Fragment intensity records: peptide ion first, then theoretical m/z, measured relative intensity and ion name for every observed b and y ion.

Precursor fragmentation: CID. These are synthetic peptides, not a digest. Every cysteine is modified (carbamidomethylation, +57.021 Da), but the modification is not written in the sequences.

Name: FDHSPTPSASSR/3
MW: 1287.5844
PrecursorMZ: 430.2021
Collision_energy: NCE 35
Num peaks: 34
175.10 1 y3^2+
175.12 1 y1
210.61 1 y4^2+
244.10 1 b4^2+
254.13 1 y5^2+
262.15 2 y2
263.10 1 b2
292.63 1 b5^2+
302.66 100 y6^2+
343.15 21 b6^2+
349.18 12 y3
353.18 1 y7^2+
391.68 8 b7^2+
400.16 1 b3
401.71 1 y8^2+
420.22 16 y4
435.19 1 b8^2+
445.22 1 y9^2+
470.71 11 b9^2+
487.19 2 b4
507.25 17 y5
513.75 4 y10^2+
514.23 6 b10^2+
557.74 1 b11^2+
571.27 1 y11^2+
584.25 1 b5
604.30 25 y6
685.29 48 b6
705.35 1 y7
782.35 1 b7
802.41 1 y8
869.38 1 b8
889.44 1 y9
940.42 1 b9

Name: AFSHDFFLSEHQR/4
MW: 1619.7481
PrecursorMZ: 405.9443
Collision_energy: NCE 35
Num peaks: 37
147.42 1 y3^3+
152.09 1 y2^2+
175.12 3 y1
190.43 3 y4^3+
219.11 100 b2
219.44 100 y5^3+
220.62 21 y3^2+
222.11 7 b4^2+
257.14 7 y6^3+
279.62 1 b5^2+
285.14 3 y4^2+
303.18 15 y2
306.14 1 b3
306.16 1 y7^3+
353.15 9 b6^2+
385.20 2 y6^2+
426.69 5 b7^2+
443.20 3 b4
458.74 53 y7^2+
483.23 3 b8^2+
517.24 12 y12^3+
526.75 2 b9^2+
532.27 27 y8^2+
558.23 9 b5
569.28 7 y4
589.78 47 y9^2+
656.31 18 y5
658.31 14 y10^2+
659.80 5 b11^2+
701.83 3 y11^2+
705.30 12 b6
769.40 2 y6
775.36 1 y12^2+
852.37 4 b7
916.46 1 y7
965.45 1 b8
1052.48 1 b9

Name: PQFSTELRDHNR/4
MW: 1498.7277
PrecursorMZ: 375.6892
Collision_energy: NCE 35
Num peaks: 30
175.12 2 y1
181.09 1 y4^3+
213.61 13 y3^2+
226.12 26 b2
233.12 1 y5^3+
270.82 91 y6^3+
271.13 91 y4^2+
289.16 14 y2
313.83 8 y7^3+
347.51 15 y8^3+
349.18 12 y5^2+
373.19 1 b3
404.53 10 b10^3+
405.72 84 y6^2+
425.55 28 y10^3+
426.22 11 y3
442.55 19 b11^3+
460.22 11 b4
468.23 1 y11^3+
470.24 100 y7^2+
480.25 1 b8^2+
520.77 46 y8^2+
537.76 12 b9^2+
541.25 1 y4
561.27 4 b5
564.28 20 y9^2+
606.29 1 b10^2+
637.82 1 y10^2+
663.32 1 b11^2+
690.31 8 b6

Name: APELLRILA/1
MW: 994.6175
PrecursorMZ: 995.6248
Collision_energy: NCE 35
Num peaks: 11
298.14 5 b3
411.22 6 b4
472.32 7 y4
524.31 9 b5
585.41 2 y5
680.41 68 b6
698.49 100 y6
793.49 29 b7
827.53 29 y7
906.58 51 b8
924.59 55 y8

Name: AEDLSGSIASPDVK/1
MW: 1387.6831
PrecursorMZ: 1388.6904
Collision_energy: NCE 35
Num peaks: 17
458.26 27 y4
545.29 38 y5
573.25 7 b6
616.33 38 y6
660.28 9 b7
729.41 22 y7
773.37 13 b8
816.45 11 y8
844.40 12 b9
873.47 22 y9
931.44 37 b10
960.50 21 y10
1028.49 4 b11
1073.58 100 y11
1143.52 27 b12
1188.61 48 y12
1242.58 16 b13

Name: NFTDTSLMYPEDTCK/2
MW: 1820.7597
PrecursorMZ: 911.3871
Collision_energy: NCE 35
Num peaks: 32
262.12 1 b2
307.14 2 y2
363.17 1 b3
408.19 4 y3
456.69 1 y7^2+
478.19 2 b4
522.21 1 y8^2+
523.22 5 y4
579.24 3 b5
622.27 1 y10^2+
652.26 3 y5
666.27 3 b6
672.79 1 y11^2+
730.31 1 y12^2+
749.31 100 y6
779.36 11 b7
780.83 5 y13^2+
854.37 3 y14^2+
912.38 1 y7
1043.42 36 y8
1073.46 30 b9
1156.50 12 y9
1170.51 1 b10
1243.53 11 y10
1299.56 1 b11
1344.58 6 y11
1414.58 2 b12
1459.61 5 y12
1515.63 1 b13
1560.66 6 y13
1675.66 1 b14
1707.72 1 y14

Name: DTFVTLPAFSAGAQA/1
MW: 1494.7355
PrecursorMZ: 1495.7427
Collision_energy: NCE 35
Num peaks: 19
463.22 1 b4
504.24 1 y6
651.31 3 y7
677.35 4 b6
722.35 1 y8
774.40 1 b7
819.40 100 y9
845.44 2 b8
932.48 12 y10
992.51 14 b9
1033.53 10 y11
1079.54 5 b10
1132.60 16 y12
1150.58 8 b11
1207.60 4 b12
1278.64 34 b13
1279.67 4 y13
1380.72 2 y14
1406.70 35 b14

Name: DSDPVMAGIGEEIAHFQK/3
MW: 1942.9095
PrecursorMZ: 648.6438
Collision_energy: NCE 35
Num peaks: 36
203.07 2 b2
275.17 1 y2
280.15 1 y4^2+
315.67 1 y5^2+
318.09 4 b3
372.21 1 y6^2+
415.15 1 b4
422.24 1 y3
501.26 1 y8^2+
514.21 1 b5
529.77 2 y9^2+
559.30 1 y4
586.31 1 y10^2+
614.82 3 y11^2+
630.34 3 y5
650.34 1 y12^2+
715.86 10 y13^2+
716.29 10 b7
743.42 1 y6
761.85 1 b15^2+
765.39 6 y14^2+
773.31 1 b8
813.92 100 y15^2+
835.38 1 b16^2+
871.43 51 y16^2+
872.46 16 y7
886.40 1 b9
899.41 1 b17^2+
914.95 1 y17^2+
1001.51 1 y8
1058.53 1 y9
1072.46 1 b11
1171.61 1 y10
1201.50 1 b12
1228.63 1 y11
1430.71 1 y13